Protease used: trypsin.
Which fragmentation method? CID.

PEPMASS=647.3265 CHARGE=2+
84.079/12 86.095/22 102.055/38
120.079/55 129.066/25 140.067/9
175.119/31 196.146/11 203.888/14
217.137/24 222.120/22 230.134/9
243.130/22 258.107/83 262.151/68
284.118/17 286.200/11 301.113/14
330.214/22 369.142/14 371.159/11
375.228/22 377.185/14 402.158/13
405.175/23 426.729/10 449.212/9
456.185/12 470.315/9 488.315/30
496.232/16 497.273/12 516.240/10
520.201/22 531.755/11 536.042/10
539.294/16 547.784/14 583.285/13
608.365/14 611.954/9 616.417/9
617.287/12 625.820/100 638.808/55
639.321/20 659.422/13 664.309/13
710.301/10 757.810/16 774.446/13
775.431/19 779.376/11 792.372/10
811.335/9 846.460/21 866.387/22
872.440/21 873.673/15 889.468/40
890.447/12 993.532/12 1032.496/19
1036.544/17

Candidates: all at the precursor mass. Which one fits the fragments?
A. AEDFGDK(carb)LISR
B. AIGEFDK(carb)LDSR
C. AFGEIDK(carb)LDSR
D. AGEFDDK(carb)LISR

Answer: D

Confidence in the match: probable
Marked peaks: L/I immonium at 86.095; E immonium at 102.055; F immonium at 120.079; b2 at 129.066; y1 at 175.119; b3 at 258.107; y2 at 262.151; y5^2+ at 330.214; y3 at 375.228; internal-DDK(carb) at 402.158; b4 at 405.175; y4-H2O at 470.315; y4 at 488.315; b5 at 520.201; y9^2+ at 583.285; precursor-NH3^2+ at 638.808; y5 at 659.422; y6 at 774.446; y7-NH3 at 872.440; y7 at 889.468; b9 at 1032.496; y8 at 1036.544